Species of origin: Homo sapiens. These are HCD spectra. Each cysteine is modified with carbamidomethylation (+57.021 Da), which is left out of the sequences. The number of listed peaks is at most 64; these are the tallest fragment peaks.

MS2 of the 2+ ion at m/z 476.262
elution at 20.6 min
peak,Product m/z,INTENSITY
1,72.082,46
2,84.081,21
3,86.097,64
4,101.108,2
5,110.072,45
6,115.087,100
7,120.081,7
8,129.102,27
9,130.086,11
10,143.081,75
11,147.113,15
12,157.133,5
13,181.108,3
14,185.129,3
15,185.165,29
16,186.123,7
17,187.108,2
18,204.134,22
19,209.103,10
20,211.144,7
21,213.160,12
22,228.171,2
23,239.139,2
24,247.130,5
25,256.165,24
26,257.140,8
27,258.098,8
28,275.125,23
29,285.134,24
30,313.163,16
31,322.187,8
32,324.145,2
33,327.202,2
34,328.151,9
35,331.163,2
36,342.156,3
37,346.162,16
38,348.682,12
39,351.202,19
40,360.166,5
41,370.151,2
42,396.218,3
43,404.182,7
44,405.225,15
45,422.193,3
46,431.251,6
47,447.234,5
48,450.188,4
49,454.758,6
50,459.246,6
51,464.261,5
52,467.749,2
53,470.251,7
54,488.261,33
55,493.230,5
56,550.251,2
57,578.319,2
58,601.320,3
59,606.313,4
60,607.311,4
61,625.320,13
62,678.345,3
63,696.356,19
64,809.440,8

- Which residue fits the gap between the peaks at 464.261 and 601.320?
  The gap comes to 137.059. The residue that fits is histidine (H), residue mass 137.059.

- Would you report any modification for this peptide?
  Yes. On the peptide: carbamylation on the N-terminus.

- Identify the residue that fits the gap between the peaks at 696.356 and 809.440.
  The gap amounts to 113.084; the matching residue is leucine or isoleucine (L/I) at residue mass 113.084.

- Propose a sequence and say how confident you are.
  [+43.0058]-VLAHHFGK, 0.99

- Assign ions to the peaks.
  72.082 imm V, 84.081 imm K-17, 86.097 imm L/I, 101.108 imm K, 110.072 imm H, 115.087 a1, 120.081 imm F, 129.102 y1-18, 130.086 y1-17, 143.081 b1, 147.113 y1, 157.133 int. LA-28, 181.108 int. AH-28, 185.129 int. LA, 186.123 y2-18, 187.108 y2-17, 204.134 y2, 209.103 int. AH, 228.171 a2, 247.130 int. HH-28, 256.165 b2, 257.140 int. HF-28, 275.125 int. HH, 285.134 int. HF, 313.163 y5^2, 322.187 int. LAH, 327.202 b3, 342.156 int. HFG, 346.162 int. AHH, 348.682 y6^2, 351.202 y3, 405.225 y7^2, 422.193 int. HHF, 459.246 int. LAHH, 464.261 b4, 467.749 prec-17^2, 470.251 y4-18, 488.261 y4, 493.230 int. AHHF, 601.320 b5, 625.320 y5, 696.356 y6, 809.440 y7

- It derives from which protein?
  Hemoglobin subunit beta (HBB, P68871), residues 114 to 121.

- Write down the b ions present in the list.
  b1, b2, b3, b4 and b5.